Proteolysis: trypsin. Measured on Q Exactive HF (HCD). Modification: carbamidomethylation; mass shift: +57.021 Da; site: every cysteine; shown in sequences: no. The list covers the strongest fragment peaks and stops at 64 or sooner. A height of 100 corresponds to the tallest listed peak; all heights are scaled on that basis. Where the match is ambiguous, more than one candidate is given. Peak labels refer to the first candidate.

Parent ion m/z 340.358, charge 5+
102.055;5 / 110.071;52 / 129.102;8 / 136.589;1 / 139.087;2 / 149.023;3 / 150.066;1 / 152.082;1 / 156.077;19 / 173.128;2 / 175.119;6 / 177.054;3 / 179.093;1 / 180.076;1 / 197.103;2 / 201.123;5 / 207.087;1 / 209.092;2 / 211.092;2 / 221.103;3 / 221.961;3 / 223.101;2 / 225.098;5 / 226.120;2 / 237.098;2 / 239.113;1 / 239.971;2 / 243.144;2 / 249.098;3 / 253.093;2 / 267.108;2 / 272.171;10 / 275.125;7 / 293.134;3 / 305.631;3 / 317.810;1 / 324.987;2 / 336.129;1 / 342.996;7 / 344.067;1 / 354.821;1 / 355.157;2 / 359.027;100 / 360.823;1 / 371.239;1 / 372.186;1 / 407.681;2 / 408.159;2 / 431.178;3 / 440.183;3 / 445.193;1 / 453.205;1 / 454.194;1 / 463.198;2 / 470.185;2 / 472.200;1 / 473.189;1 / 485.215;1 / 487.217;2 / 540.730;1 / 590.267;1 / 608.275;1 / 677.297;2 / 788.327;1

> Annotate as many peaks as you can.
156.08 -> y1, 293.13 -> y2, 408.16 -> y3, 608.28 -> y5, 485.22 -> y8++, 243.14 -> b2, 372.19 -> b3, 487.22 -> b4, 275.13 -> y2-H2O, 590.27 -> y5-H2O, 407.68 -> y7-H2O++, 540.73 -> y9-H2O++, 226.12 -> b2-NH3, 355.16 -> b3-NH3, 470.19 -> b4-NH3, 453.21 -> internal HTVD, 472.20 -> internal NEDI, 102.06 -> immonium E, 110.07 -> immonium H

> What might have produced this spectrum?
#1 KNEDIEHSHTVDHH 99%

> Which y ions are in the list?
y1, y2, y3, y5 and y8.

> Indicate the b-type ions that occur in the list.
b2, b3 and b4.